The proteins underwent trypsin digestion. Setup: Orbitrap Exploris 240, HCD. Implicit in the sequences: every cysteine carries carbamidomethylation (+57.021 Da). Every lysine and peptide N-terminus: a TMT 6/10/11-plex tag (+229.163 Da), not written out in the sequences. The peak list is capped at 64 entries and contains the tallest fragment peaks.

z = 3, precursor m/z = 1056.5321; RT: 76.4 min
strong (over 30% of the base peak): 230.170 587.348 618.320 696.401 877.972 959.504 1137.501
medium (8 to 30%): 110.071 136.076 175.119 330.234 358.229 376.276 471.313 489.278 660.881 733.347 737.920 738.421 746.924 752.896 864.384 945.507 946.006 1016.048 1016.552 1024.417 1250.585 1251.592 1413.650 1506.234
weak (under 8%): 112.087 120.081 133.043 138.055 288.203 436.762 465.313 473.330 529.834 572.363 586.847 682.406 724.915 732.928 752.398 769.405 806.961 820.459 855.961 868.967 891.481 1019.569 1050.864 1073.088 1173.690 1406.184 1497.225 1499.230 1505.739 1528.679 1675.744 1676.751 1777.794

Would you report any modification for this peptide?
No reportable modification.

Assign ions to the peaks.
175.119	y1
288.203	y2
489.278	y4
618.320	y5
733.347	y6
864.384	y7
1024.417	y8
1137.501	y9
1250.585	y10
1413.650	y11
1528.679	y12
1675.744	y13
358.229	b1
471.313	b2
572.363	b3
465.313	b4++
529.834	b5++
1173.690	b6
587.348	b6++
660.881	b7++
696.401	b8++
746.924	b9++
820.459	b10++
877.972	b11++
959.504	b12++
1016.048	b13++
1497.225	b21++
737.920	b9-H2O++
868.967	b11-H2O++
330.234	a1
1050.864	p-NH3+++
112.087	immonium R-NH3
120.081	immonium F
133.043	immonium C(cam)
136.076	immonium Y
230.170	intact tag
738.421	b9-H2O++ M+1
1251.592	y10 M+1
1676.751	y13 M+1

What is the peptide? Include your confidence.
QITKEDFATFDYILCMDESNLR 0.99

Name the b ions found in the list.
b1, b2, b3, b4, b5, b6, b7, b8, b9, b10, b11, b12, b13 and b21.

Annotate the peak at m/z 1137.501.
m/z 1137.501 is identified as y9, representing the last 9 residues (LCMDESNLR), charge 1+.

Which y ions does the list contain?
y1, y2, y4, y5, y6, y7, y8, y9, y10, y11, y12 and y13.